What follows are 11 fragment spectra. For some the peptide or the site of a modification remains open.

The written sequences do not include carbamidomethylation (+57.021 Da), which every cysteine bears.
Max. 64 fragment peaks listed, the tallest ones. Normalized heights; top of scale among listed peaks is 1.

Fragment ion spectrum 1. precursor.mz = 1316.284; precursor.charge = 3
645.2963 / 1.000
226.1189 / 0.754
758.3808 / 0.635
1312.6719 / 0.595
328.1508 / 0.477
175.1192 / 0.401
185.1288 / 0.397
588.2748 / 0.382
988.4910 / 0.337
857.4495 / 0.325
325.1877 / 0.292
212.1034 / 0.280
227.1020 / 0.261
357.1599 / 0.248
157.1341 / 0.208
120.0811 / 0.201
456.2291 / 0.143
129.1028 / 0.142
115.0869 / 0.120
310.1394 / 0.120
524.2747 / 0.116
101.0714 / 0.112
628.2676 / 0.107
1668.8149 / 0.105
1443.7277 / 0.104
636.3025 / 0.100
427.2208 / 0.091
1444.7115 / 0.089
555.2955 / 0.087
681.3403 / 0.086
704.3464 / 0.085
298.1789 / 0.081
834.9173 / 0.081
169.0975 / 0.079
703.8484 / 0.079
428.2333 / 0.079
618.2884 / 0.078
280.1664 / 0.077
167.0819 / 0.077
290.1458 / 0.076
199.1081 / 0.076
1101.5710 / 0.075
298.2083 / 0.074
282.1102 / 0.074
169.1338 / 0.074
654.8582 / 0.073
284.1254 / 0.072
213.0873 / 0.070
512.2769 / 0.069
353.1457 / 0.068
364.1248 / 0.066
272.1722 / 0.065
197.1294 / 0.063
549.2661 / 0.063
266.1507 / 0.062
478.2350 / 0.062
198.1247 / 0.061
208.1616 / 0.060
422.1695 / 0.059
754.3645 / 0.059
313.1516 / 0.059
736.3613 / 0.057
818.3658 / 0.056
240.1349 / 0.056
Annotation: none
Candidate sequences: unknown

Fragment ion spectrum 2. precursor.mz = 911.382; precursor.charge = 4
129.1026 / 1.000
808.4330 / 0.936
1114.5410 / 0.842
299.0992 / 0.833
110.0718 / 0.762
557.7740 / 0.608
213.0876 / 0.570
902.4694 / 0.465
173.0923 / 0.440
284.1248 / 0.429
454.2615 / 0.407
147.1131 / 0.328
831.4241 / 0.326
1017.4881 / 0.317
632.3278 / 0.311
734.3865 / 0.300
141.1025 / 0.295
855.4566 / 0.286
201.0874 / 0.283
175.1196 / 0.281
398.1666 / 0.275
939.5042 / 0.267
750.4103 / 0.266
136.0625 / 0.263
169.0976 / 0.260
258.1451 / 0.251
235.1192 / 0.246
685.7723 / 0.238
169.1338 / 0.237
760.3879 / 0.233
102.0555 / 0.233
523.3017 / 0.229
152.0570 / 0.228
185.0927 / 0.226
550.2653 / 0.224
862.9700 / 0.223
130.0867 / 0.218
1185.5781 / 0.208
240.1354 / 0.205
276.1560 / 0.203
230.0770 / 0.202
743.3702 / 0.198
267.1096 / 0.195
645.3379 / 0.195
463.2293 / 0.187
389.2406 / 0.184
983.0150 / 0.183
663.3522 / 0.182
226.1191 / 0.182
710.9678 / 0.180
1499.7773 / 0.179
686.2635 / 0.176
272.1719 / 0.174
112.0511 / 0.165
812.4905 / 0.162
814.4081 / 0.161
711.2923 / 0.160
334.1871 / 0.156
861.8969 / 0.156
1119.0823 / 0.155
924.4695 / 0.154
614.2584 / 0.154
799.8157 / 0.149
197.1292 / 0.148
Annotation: none
Candidate sequences: unassigned

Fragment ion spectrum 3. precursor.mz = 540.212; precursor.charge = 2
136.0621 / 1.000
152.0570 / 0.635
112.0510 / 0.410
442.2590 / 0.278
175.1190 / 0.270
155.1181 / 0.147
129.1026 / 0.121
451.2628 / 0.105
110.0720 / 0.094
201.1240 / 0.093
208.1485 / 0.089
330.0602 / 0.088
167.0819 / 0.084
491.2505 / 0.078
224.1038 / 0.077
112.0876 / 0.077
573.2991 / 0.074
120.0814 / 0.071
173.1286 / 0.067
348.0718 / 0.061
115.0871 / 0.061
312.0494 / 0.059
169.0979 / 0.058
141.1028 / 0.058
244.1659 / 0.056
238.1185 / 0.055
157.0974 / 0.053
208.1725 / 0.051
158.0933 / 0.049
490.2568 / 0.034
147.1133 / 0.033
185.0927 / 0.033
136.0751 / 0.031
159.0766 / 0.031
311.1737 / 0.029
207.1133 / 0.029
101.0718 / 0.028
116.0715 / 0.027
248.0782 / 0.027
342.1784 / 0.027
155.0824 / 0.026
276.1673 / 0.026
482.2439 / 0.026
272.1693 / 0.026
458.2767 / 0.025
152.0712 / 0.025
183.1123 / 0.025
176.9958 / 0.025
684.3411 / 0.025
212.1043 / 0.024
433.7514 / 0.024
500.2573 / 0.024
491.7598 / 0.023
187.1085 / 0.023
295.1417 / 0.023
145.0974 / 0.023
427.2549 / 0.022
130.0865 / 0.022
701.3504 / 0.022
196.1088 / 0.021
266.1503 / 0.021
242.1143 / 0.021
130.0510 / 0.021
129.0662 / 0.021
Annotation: none
Candidate sequences: unassigned

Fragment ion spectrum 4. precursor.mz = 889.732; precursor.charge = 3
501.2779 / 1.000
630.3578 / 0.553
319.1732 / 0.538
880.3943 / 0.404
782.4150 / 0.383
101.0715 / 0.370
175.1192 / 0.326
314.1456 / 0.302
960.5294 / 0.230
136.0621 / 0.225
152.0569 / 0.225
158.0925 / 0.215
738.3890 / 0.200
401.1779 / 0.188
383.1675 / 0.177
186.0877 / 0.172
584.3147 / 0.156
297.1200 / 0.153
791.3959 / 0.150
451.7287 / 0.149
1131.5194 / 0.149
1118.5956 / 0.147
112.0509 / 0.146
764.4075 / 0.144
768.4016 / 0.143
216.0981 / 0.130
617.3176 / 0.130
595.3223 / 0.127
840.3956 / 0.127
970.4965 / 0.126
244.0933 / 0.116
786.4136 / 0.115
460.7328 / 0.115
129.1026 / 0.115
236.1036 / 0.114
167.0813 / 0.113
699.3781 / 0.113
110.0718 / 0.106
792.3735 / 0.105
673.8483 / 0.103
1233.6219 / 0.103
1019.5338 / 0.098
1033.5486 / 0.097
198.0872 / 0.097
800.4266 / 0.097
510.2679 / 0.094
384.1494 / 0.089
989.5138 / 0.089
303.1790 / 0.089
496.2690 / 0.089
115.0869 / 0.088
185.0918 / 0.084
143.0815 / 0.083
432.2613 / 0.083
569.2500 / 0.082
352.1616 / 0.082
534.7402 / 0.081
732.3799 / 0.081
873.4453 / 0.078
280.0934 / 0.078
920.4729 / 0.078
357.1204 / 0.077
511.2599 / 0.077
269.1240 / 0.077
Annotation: y1 175.1192, y3 319.1732, y4 432.2613, y6 630.3578, y10 2+ 534.7402, b2 143.0815, b6 595.3223, b7 732.3799, b9 2+ 460.7328, b10 1019.5338, b10 2+ 510.2679, b11 1118.5956, b12 1233.6219, b12 2+ 617.3176, y1-NH3 158.0925, y7-H3PO4 699.3781, y8-H3PO4 786.4136, y9-H3PO4 873.4453, y10-H3PO4 970.4965, y11-H3PO4 2+ 569.2500, b9-H2O 2+ 451.7287, a2 115.0869, int. PS-H2O 167.0813, int. PS 185.0918, int. DQ-CO 216.0981, int. DQ 244.0933, Q immonium 101.0715, H immonium 110.0718
Candidate sequences:
  AATTLHHSTVVDQAS(ph)PSSS(ph)PTIGSR	probable
Residues whose order the peaks leave open: T3-H6, S8-T9, Q13-S15, P16-S19, P20-T21, G23-S24

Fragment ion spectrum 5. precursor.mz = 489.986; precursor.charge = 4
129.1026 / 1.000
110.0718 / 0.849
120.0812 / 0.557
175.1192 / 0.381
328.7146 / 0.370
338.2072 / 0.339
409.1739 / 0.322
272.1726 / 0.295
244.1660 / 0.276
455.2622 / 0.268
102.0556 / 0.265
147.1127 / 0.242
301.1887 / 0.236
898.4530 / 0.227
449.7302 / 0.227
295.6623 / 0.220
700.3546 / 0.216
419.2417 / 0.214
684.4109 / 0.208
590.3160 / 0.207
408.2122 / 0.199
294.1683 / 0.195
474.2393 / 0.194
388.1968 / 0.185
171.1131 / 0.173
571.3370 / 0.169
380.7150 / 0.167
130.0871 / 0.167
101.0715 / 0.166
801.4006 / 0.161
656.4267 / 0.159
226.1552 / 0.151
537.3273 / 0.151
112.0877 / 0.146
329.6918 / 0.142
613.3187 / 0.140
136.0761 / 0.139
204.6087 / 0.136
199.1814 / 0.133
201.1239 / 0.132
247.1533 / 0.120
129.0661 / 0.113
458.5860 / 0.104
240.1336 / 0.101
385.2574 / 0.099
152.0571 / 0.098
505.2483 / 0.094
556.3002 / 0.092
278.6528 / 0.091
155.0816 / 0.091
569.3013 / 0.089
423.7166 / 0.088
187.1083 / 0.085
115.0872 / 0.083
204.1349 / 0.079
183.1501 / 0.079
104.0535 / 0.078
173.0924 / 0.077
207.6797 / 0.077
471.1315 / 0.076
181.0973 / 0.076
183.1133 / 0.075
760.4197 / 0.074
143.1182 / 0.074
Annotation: y1 175.1192, y2 272.1726, y3 419.2417, y4 556.3002, y4 2+ 278.6528, y5 613.3187, y6 700.3546, y8 898.4530, y8 2+ 449.7302, b2 294.1683, b3 408.2122, b3 2+ 204.6087, y9-H2O 2+ 505.2483, b5-H3PO4 590.3160, b5-H3PO4 2+ 295.6623, b7-H3PO4 760.4197, b7-H3PO4 2+ 380.7150, E immonium 102.0556, H immonium 110.0718, R-NH3 immonium 112.0877, F immonium 120.0812
Candidate sequences:
  RHNLS(ph)LGAEPTSGHFPR isolated at M+1	secure
Residues whose order the peaks leave open: R1-H2, L4-E9, P10-T11

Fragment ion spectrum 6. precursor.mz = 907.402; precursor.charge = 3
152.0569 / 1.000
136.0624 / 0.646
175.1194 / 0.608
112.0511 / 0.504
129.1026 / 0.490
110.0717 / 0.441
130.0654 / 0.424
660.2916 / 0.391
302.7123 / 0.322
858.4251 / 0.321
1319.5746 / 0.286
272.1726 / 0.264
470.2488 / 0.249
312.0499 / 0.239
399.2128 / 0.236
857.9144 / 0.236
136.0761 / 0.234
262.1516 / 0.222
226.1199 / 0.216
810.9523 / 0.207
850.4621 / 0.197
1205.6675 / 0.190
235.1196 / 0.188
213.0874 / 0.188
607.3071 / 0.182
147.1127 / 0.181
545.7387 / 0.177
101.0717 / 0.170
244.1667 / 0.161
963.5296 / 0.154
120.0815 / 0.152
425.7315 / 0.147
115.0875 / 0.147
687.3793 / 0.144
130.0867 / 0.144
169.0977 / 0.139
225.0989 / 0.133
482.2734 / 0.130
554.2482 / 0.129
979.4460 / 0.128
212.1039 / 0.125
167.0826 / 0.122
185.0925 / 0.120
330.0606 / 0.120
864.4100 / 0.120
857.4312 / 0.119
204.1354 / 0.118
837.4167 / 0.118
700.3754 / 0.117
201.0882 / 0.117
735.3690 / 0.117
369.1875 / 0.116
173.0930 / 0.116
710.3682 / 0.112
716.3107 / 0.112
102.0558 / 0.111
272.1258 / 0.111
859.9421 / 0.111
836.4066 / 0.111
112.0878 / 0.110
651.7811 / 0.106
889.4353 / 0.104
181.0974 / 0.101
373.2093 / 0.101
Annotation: none
Candidate sequences: not identified

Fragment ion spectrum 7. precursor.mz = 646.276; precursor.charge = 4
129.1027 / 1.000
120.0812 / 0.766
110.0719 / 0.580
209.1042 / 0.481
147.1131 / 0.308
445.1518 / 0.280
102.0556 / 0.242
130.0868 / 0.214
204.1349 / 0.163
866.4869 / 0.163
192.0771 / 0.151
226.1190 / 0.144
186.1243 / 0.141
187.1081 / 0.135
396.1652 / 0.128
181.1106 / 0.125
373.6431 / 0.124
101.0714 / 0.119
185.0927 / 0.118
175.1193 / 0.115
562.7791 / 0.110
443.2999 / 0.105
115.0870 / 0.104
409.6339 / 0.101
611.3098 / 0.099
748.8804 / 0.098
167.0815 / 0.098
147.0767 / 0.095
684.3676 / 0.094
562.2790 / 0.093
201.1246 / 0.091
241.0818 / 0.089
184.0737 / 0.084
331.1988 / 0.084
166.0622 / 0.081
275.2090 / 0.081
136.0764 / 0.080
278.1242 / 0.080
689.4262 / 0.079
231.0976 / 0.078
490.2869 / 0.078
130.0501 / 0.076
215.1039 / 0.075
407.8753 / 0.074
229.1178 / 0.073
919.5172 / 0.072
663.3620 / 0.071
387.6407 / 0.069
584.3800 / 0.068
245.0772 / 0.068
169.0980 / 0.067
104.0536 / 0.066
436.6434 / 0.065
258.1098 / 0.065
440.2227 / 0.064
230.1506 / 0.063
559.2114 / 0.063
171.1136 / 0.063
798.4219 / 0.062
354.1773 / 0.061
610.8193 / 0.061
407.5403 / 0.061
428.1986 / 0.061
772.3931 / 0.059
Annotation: y1 147.1131, y2 204.1349, y4 3+ 167.0815, b2 209.1042, b6 2+ 387.6407, b7 2+ 445.1518, b9 2+ 559.2114, y1-H2O 129.1027, y1-NH3 130.0868, y2-H2O 186.1243, y2-NH3 187.1081, y8-H3PO4 866.4869, y9-H3PO4 2+ 490.2869, y12-H3PO4 2+ 684.3676, y13-H3PO4 2+ 748.8804, y14-H3PO4 2+ 798.4219, b3-H3PO4 278.1242, b7-H3PO4 2+ 396.1652, b7-NH3 2+ 436.6434, a2 181.1106, int. VE-CO 201.1246, int. DV 215.1039, int. VE 229.1178, int. QE 258.1098, Q immonium 101.0714, E immonium 102.0556, M immonium 104.0536, H immonium 110.0719, F immonium 120.0812
Candidate sequences:
  AHS(ph)FNHDVEMQELPRPDS(ph)KGK	secure
Residues whose order the peaks leave open: A1-H2, S3-H6, V8-E9, M10-D17, S18-K19

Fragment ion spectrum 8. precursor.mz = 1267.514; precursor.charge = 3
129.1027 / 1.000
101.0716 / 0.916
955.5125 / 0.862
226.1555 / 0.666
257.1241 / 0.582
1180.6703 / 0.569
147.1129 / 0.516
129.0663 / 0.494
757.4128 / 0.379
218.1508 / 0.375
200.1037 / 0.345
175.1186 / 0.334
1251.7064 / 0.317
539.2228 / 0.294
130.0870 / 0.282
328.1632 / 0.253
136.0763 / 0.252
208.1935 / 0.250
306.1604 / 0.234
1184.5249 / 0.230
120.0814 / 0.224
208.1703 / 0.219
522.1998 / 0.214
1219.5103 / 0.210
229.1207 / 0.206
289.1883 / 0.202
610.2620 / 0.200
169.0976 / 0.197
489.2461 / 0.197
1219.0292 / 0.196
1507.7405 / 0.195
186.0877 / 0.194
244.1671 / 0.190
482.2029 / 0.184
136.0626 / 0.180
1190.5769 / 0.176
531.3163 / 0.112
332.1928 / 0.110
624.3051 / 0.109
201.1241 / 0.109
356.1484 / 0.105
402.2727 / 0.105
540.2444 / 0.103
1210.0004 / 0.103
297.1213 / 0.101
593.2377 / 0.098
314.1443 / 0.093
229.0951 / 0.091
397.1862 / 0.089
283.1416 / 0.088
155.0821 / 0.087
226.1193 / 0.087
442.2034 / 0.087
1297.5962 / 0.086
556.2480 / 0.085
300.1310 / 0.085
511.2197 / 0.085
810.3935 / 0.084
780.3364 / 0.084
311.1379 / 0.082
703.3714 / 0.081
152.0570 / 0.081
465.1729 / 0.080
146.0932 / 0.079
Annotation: none
Candidate sequences: unknown

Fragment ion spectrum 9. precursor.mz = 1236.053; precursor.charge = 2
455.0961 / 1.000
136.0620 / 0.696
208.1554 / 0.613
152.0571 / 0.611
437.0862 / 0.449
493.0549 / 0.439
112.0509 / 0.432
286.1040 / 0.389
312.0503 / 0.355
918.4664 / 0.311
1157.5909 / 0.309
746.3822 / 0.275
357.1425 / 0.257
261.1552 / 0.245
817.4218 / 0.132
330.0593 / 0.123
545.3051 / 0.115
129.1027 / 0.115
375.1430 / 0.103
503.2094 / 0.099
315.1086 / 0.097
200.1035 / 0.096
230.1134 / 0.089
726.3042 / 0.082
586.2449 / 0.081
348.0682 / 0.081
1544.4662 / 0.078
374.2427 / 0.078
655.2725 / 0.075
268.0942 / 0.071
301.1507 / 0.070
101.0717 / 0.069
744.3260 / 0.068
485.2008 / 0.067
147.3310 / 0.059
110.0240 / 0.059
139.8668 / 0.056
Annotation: y2 261.1552, y3 374.2427, y5 545.3051, y7 746.3822, y8 817.4218, y9 918.4664, y12 1157.5909, b5 503.2094, y1-H2O 129.1027, b3-H2O 286.1040, b4-H2O 357.1425, b5-H2O 485.2008, b6-H2O 586.2449, b8-H2O 744.3260, int. TAQ 301.1507, Q immonium 101.0717
Candidate sequences:
  DSTAQTSAQVASS(ph)PAATASNGNLNK	uncertain
  DSTAQTSAQVAS(ph)SPAATASNGNLNK	outside chance

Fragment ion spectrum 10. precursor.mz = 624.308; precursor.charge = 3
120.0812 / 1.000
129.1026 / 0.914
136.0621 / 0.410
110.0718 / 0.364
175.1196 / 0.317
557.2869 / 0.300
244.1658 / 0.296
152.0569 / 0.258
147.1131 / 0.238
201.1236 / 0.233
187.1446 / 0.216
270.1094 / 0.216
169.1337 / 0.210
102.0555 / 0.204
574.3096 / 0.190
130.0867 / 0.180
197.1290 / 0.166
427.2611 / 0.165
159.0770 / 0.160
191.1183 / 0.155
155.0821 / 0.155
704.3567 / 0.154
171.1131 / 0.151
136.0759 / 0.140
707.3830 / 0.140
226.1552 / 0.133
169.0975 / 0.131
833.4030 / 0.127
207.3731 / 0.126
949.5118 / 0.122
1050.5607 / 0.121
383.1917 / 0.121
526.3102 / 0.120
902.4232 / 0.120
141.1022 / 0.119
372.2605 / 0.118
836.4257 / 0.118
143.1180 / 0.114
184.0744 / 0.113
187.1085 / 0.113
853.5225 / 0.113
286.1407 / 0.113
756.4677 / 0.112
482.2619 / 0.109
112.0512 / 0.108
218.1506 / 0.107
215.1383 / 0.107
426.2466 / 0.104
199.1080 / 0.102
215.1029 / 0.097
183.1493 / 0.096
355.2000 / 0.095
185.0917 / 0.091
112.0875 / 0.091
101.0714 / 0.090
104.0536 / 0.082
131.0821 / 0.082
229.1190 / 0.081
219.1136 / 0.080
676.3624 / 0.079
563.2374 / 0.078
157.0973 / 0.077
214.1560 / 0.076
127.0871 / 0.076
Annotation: y1 147.1131, y2 244.1658, y3 372.2605, y7 756.4677, y8 853.5225, y8 2+ 427.2611, y1-H2O 129.1026, y1-NH3 130.0867, y2-H2O 226.1552, b4-H3PO4 426.2466, b5-H3PO4 557.2869, b6-H3PO4 704.3567, b7-H3PO4 833.4030, int. PGD 270.1094, int. GDI 286.1407, int. PGDI 383.1917, int. PGDIV 482.2619, E immonium 102.0555, M immonium 104.0536, R-NH3 immonium 112.0875, F immonium 120.0812
Candidate sequences:
  RSLS(ph)MFESPGDIVKPK	favoured
  RS(ph)LSMFESPGDIVKPK	outside chance

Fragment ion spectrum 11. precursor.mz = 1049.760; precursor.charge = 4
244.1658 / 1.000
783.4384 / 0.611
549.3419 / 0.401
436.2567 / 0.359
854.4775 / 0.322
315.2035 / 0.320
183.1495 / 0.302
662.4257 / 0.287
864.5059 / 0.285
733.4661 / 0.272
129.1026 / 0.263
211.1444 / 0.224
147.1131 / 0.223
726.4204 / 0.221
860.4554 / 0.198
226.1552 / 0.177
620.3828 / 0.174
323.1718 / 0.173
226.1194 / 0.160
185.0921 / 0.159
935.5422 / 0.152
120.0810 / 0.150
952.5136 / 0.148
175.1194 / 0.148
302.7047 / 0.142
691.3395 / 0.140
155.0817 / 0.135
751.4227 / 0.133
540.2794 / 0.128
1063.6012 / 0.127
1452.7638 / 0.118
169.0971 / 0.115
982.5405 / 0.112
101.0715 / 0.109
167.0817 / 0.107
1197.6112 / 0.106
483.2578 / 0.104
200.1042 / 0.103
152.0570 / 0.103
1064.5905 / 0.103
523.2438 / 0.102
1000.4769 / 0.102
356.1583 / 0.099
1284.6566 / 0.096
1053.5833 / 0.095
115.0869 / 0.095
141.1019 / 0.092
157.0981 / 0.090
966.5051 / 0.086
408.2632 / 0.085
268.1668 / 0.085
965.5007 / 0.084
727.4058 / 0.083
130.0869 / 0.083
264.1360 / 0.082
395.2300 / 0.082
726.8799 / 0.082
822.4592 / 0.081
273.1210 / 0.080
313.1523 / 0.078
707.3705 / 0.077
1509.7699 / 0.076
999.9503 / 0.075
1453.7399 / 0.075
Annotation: none
Candidate sequences: no peptide assigned

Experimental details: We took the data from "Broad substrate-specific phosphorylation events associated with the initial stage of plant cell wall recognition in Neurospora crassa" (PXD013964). The sample was sourced from Neurospora crassa. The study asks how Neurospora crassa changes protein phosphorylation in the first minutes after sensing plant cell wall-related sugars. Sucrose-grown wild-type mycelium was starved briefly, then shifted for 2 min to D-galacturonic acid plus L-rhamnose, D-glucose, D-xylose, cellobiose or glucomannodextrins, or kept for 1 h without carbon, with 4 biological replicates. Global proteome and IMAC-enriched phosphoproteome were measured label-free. Source instrument: Q Exactive.